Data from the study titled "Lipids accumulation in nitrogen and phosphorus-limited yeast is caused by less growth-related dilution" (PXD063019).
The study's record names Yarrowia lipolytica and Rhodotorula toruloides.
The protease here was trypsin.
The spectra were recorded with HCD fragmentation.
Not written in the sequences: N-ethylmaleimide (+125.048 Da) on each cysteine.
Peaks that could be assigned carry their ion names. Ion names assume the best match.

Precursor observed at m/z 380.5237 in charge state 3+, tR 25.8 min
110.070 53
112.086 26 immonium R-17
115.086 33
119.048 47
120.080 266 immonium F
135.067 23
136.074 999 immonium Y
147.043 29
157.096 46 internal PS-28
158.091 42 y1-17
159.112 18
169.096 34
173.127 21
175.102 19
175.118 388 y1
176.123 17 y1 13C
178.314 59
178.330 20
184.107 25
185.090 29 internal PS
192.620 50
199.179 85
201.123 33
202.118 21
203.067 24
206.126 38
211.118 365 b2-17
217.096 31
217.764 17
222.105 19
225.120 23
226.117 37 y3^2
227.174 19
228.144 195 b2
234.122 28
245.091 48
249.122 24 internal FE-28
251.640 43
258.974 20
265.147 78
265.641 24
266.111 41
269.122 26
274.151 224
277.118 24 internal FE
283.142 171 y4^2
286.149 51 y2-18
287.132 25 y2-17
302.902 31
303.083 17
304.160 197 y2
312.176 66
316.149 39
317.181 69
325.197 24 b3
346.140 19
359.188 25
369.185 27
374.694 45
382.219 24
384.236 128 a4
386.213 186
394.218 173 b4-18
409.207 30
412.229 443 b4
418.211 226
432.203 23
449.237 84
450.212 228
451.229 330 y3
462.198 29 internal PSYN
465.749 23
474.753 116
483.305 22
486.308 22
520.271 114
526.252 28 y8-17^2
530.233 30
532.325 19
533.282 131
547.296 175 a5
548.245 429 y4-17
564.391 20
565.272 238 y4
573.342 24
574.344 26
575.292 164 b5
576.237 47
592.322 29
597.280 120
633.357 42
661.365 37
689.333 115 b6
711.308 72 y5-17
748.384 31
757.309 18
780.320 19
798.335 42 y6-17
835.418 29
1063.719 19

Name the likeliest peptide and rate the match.
ARPSYNFER (confidence 99%)

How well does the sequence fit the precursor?
With a calculated m/z of 380.5246, the error comes to -2.4 ppm.

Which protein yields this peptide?
malate dehydrogenase (FGENESH: predicted gene_15.109, A0A0K3CQJ5, Rhodotorula toruloides), residues 384 to 392 (shared; other genes: 1).

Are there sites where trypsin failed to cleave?
Zero.

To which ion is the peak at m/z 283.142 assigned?
m/z 283.142 corresponds to y4^2, i.e. the last 4 residues (NFER), charge 2+.